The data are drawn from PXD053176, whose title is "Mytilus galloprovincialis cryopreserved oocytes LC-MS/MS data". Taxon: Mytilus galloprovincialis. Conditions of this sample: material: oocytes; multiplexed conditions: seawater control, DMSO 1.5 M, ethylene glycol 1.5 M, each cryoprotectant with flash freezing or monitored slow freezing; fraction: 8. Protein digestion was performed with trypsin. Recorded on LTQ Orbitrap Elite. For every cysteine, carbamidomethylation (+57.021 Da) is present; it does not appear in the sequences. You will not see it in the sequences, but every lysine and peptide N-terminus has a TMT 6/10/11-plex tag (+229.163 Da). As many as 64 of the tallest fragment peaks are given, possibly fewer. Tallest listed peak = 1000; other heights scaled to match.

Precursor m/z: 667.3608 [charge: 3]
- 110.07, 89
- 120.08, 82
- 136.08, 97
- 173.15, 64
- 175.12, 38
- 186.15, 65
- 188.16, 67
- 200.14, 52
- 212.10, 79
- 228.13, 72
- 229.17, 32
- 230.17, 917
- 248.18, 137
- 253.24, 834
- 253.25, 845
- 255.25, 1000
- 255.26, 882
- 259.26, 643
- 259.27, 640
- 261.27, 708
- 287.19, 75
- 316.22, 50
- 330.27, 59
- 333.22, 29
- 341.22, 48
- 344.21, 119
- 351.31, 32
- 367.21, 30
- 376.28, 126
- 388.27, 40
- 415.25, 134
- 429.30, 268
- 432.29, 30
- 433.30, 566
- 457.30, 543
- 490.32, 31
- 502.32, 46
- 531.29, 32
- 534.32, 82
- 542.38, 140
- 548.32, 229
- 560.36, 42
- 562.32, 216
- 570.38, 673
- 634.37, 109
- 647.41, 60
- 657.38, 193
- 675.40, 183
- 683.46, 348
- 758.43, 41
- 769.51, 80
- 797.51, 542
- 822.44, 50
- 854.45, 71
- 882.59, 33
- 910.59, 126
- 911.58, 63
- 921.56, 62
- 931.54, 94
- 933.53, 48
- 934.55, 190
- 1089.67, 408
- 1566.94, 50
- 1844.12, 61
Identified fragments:
m/z 376.28: y1 +K
m/z 490.32: y2 +N
m/z 634.37: y4 +GS
m/z 287.19: b1 +G
m/z 415.25: b2 +Q
m/z 562.32: b3 +F
m/z 675.40: b4 +L
m/z 822.44: b5 +M(ox)
m/z 758.43: b5-CH4SO
m/z 534.32: a3
m/z 647.41: a4
m/z 120.08: immonium F
m/z 136.08: immonium Y
m/z 230.17: intact tag
Putative peptide: GQFLM(ox)PNIGYGSNK [probable]
Formula: C84[13C]8H144N20[15N]2O25S | Calculated monoisotopic mass: 1999.0603 Da | Precursor error: +0.1 ppm | Matched intensity: 16% | From protein: 60S ribosomal protein L32 (MGAL_10B075356, A0A8B6HBC0) | Residues: 50-63 | Observed mass: 1999.061 Da